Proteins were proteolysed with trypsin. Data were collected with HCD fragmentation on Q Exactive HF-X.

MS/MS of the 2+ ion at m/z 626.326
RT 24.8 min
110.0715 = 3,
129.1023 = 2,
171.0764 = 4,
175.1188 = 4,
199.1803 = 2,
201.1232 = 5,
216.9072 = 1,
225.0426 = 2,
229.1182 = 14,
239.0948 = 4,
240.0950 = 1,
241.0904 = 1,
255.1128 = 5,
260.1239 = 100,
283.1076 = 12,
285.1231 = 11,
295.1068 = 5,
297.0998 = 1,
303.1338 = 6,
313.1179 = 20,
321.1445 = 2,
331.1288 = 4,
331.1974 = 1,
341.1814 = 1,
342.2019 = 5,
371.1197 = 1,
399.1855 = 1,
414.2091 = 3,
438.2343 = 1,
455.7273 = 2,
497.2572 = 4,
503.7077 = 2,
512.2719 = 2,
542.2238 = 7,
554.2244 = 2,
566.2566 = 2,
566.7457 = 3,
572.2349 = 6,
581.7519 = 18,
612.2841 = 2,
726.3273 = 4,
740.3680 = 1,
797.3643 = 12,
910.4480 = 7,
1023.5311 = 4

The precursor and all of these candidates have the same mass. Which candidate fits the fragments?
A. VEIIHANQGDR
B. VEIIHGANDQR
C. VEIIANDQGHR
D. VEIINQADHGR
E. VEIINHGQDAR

Selected: C, VEIIANDQGHR.

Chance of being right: 0.99
Fragment matches:
- y1, 175.1188
- y4, 497.2572
- y5, 612.2841
- y6, 726.3273
- y7, 797.3643
- y7^2, 399.1855
- y8, 910.4480
- y8^2, 455.7273
- y9, 1023.5311
- y9^2, 512.2719
- b2, 229.1182
- b3, 342.2019
- a2, 201.1232
- imm(H), 110.0715